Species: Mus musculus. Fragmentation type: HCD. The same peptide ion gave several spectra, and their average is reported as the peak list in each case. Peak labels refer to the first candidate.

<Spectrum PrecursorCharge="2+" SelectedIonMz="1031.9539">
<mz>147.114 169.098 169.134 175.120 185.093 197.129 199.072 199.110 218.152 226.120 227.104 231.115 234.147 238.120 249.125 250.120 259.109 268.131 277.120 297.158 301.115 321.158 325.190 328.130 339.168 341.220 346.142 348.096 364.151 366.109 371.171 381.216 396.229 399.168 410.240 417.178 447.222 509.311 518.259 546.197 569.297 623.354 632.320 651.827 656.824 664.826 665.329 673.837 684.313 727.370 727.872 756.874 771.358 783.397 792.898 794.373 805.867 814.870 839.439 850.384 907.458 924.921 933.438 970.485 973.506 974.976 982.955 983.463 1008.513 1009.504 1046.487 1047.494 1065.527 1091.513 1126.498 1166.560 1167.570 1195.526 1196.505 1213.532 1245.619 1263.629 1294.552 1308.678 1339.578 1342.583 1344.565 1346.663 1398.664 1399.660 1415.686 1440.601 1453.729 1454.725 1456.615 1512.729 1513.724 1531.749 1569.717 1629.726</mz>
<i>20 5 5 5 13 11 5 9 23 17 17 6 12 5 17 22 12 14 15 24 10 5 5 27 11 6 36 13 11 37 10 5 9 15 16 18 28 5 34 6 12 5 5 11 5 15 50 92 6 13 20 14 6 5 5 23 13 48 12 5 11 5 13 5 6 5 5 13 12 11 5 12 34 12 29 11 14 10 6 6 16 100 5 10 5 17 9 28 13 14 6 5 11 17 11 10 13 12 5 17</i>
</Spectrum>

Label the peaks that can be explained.
147.114 (y_1) | 218.152 (y_2) | 447.222 (y_5) | 518.259 (y_6) | 665.329 (y_7) | 794.373 (y_8) | 907.458 (y_9) | 1008.513 (y_10) | 1065.527 (y_11) | 1263.629 (y_13) | 632.320 (y_13 2+) | 814.870 (y_16 2+) | 850.384 (y_17 2+) | 277.120 (b_2) | 364.151 (b_3) | 1245.619 (y_13-H2O) | 1346.663 (y_14-H3PO4) | 673.837 (y_14-H3PO4 2+) | 805.867 (y_16-H2O 2+) | 259.109 (b_2-H2O) | 346.142 (b_3-H2O) | 417.178 (b_4-H2O) | 249.125 (a_2) | 169.098 (int AP) | 185.093 (int PS) | 199.110 (int PT) | 301.115 (int AGGD) | 348.096 (int PST(ph)-H2O) | 366.109 (int PST(ph)) | 1009.504 (y_10 13C)

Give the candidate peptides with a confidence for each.
EFSAPST(ph)PTGTLEFAGGDAK 90% or EFSAPS(ph)TPTGTLEFAGGDAK 5%